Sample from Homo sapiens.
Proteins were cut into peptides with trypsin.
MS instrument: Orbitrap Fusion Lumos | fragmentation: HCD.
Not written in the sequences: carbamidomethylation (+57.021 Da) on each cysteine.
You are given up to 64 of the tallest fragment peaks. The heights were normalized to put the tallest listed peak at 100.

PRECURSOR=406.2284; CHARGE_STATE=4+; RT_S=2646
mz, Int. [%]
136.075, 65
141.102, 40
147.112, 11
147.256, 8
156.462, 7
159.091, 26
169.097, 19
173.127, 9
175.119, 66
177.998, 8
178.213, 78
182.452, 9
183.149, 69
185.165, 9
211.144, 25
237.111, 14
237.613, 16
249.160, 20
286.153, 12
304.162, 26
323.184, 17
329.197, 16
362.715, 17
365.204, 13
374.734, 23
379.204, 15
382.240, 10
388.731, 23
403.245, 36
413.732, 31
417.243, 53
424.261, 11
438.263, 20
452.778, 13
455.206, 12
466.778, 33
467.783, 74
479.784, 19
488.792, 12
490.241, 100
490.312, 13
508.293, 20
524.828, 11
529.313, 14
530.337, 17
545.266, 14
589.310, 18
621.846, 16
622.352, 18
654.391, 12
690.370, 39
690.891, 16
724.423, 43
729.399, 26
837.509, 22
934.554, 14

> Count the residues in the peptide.
12 amino acid residues.

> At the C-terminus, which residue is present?
That is arginine (R).

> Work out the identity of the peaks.
175.12,y1 +R
304.16,y2 +E
490.24,y3 +W
589.31,y4 +V
690.37,y5 +T
621.85,y10++
417.24,b6++
466.78,b7++ +V
286.15,y2-H2O
237.11,y3-NH3++
508.29,b8-H2O++
159.09,imm W
622.35,y10++ M+1

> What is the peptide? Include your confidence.
K[GG]HSRPIVTVWER
Assignment confidence: 99%

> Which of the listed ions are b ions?
b6 and b7.